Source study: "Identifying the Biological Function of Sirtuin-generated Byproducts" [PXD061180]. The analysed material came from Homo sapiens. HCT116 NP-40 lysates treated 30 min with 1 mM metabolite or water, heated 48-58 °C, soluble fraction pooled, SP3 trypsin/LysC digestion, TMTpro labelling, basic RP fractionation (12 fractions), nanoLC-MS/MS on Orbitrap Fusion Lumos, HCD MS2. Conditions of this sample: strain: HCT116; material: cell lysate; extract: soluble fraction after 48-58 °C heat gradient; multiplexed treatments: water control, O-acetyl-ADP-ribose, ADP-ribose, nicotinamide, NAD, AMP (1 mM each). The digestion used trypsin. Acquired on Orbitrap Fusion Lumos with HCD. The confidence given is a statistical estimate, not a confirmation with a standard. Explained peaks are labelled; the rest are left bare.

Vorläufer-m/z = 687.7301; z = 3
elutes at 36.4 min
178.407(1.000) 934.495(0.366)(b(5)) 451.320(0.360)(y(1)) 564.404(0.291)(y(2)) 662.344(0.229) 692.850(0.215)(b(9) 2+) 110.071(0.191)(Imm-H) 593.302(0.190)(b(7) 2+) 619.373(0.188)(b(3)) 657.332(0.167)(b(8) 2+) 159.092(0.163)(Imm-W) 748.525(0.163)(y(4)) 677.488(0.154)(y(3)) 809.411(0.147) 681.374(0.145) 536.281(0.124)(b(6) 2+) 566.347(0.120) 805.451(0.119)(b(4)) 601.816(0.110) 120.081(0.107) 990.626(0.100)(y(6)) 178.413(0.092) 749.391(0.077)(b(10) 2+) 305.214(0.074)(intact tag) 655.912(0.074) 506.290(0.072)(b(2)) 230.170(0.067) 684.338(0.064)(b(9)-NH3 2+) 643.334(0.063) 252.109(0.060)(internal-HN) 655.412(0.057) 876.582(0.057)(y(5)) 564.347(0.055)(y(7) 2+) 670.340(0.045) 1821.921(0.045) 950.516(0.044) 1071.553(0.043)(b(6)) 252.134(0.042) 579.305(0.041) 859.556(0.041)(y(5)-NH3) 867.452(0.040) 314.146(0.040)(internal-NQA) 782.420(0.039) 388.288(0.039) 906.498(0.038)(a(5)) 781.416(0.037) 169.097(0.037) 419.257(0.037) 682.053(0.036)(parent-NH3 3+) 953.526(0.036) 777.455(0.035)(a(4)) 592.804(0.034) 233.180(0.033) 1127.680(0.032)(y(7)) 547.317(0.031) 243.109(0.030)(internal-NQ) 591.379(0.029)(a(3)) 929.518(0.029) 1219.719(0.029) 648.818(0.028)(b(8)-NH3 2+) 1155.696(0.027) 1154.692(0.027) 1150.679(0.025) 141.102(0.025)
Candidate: [+304.2071]-SNLWEHNQAIIK[+304.2071], very high
PTMs: a TMTpro tag on the N-terminus and a TMTpro tag on K12 | Mass error: +1.0 ppm | Intensity explained: 55% | Order not shown by the fragments: S1-N2